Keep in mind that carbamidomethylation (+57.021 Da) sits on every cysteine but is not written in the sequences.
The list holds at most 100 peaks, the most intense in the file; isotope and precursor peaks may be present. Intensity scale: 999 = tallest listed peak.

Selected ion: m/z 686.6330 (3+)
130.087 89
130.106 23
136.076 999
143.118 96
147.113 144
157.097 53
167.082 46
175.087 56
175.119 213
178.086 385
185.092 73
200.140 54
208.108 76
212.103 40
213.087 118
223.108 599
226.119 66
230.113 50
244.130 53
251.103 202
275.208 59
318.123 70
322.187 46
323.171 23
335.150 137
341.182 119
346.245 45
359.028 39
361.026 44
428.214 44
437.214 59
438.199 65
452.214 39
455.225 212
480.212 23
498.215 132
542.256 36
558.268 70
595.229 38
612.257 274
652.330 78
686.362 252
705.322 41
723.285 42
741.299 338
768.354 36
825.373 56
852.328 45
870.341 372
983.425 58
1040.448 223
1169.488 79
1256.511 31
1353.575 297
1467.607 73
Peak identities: 175.119 (y(1) +R), 335.150 (y(2) +C), 498.215 (y(3) +Y), 612.257 (y(4) +N), 741.299 (y(5) +E), 870.341 (y(6) +E), 983.425 (y(7) +L), 1040.448 (y(8) +G), 1169.488 (y(9) +E), 1256.511 (y(10) +S), 1353.575 (y(11) +P), 1467.607 (y(12) +N), 251.103 (b(2) +YS), 705.322 (b(6)), 318.123 (y(2)-NH3), 595.229 (y(4)-NH3), 723.285 (y(5)-H2O), 852.328 (y(6)-H2O), 223.108 (a(2)), 157.097 (internal SP-CO), 167.082 (internal SP-H2O), 185.092 (internal SP), 212.103 (internal NP), 213.087 (internal PD), 244.130 (internal DK), 341.182 (internal PDK), 428.214 (internal SPDK), 455.225 (internal PDKN), 136.076 (imm(Y))
Best match: YSPDKNPSEGLEENYCR
P(correct): 0.99
PTMs: only the fixed ones; Elemental formula: C86H128N24O33S; Calculated monoisotopic mass: 2056.8796 Da; Precursor mass error: -1.2 ppm; Matched intensity: 71%; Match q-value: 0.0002; Order not fixed by the main ion series: Y1-S2, P3-K5

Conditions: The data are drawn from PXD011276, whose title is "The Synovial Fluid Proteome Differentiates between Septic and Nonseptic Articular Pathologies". Sample organism: Equus caballus. Sample details: material: synovial fluid; health: osteochondrosis; extract: ProteoMiner low-abundance protein enrichment, on-bead tryptic digest. Peptides were generated by digestion with trypsin. Spectrometer: Q Exactive.